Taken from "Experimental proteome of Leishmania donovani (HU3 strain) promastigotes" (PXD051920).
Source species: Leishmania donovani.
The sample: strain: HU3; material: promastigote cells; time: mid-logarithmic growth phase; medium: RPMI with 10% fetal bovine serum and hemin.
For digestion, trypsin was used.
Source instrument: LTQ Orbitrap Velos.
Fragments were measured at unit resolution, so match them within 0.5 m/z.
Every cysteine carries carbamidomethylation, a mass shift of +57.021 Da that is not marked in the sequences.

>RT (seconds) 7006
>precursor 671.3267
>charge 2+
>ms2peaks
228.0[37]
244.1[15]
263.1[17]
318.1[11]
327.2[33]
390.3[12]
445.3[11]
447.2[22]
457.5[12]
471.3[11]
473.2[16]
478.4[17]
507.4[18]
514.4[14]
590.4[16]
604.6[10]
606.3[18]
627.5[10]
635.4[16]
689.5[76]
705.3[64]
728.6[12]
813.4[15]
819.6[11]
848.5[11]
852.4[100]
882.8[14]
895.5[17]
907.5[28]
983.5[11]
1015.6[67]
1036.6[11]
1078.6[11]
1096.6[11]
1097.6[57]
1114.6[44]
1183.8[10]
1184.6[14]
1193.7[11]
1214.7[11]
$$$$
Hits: {"INVYFDE[+14.0157]SAGGR": "fairly confident"}
Matched intensity: 46%
Bonds covered: 6 of 11
Order not fixed by the main ion series: I1-N2, S8-R12
Peak annotations: {"b2": 228.0, "b3": 327.2, "y5": 447.2, "b4-NH3": 473.2, "y6": 590.4, "y7": 705.3, "y8": 852.4, "b7": 895.5, "y9": 1015.6, "y10-H2O": 1096.6, "y10": 1114.6}